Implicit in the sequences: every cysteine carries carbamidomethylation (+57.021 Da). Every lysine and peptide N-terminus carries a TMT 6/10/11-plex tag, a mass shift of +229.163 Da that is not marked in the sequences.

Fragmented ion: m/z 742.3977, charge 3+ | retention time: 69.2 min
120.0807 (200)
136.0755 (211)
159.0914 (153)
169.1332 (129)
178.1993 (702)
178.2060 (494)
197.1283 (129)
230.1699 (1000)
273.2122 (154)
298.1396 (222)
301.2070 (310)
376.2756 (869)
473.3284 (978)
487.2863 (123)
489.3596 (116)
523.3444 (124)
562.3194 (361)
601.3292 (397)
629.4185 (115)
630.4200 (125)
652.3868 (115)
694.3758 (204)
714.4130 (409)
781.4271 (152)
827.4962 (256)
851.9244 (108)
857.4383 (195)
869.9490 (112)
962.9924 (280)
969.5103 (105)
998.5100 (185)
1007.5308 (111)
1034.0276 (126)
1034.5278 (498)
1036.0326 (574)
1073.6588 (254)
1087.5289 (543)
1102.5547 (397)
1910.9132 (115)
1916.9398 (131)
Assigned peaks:
230.1699  whole tag
376.2756  y1
714.4130  b4
601.3292  b3
1102.5547  b7
562.3194  y7++
301.2070  b1
962.9924  y13++
827.4962  b5
120.0807  immonium F
273.2122  a1
159.0914  immonium W
781.4271  y4
523.3444  y2
487.2863  b2
652.3868  y3
869.9490  y12++
1007.5308  y6-NH3
851.9244  b12++
969.5103  b6-H2O
Leading candidate: AWNLICDVSREEFK
ID confidence: 99%
Runners-up: none
Modified residues: only the fixed ones
Elemental formula: C94[13C]8H159N23[15N]2O28S
Error: -0.2 ppm
Intensity explained: 49%
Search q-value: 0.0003
Protein: Arginine--tRNA ligase, cytoplasmic (Rars1, Q9D0I9)
Protein's organism: Mus musculus
Precursor neutral mass: 2224.171 Da

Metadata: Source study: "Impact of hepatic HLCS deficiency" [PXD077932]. The sample was sourced from Mus musculus. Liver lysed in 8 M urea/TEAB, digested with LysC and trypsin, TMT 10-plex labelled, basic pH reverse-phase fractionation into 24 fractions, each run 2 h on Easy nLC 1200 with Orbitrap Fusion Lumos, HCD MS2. Conditions of this sample: run type: fraction series; material: liver; genotype: Hlcs floxed; time: 24 h fasted; tmt mix: eGFP-injected control and iCre-injected Hlcs liver knockout; fraction: 9. For digestion, trypsin was used. The fragmentation method was HCD, and the measurements were made on Orbitrap Fusion Lumos.